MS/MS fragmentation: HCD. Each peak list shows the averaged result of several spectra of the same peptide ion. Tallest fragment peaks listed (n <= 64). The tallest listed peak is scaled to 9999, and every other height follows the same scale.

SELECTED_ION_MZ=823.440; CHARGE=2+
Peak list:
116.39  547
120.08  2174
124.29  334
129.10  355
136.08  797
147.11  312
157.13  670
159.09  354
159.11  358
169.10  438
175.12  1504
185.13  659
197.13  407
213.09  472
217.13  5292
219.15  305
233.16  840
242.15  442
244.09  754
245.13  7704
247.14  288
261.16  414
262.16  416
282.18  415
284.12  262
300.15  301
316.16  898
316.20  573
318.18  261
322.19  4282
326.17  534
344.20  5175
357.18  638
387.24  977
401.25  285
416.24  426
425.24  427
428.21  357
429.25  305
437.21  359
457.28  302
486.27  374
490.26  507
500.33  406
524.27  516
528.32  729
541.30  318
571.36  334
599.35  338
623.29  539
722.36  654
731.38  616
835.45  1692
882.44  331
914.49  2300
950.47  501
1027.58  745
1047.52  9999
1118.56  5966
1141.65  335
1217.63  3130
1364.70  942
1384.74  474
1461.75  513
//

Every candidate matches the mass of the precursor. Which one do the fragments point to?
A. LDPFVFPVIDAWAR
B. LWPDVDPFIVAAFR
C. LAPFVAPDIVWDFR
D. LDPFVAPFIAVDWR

C. b and y ions matched in the spectrum: 3 for A, 2 for B, 19 for C and 2 for D.

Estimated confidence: very high
Marked peaks:
1047.52	y8
245.13	internal-PF
1118.56	y9
217.13	internal-PF-CO
344.20	internal-PFV
322.19	y2
1217.63	y10
120.08	imm(F)
835.45	y6
175.12	y1
1364.70	y11
316.16	internal-APF
528.32	b5
157.13	a2
185.13	b2
722.36	y5
731.38	y12++
623.29	y4
326.17	internal-PDI
524.27	y8++
1461.75	y12
950.47	y7
213.09	internal-PD
169.10	internal-AP
425.24	internal-PDIV
282.18	b3
500.33	a5
437.21	y3
159.09	imm(W)
599.35	b6
571.36	a6
219.15	internal-FV-CO
429.25	b4
247.14	internal-FV
401.25	a4
284.12	internal-APD
318.18	internal-FVA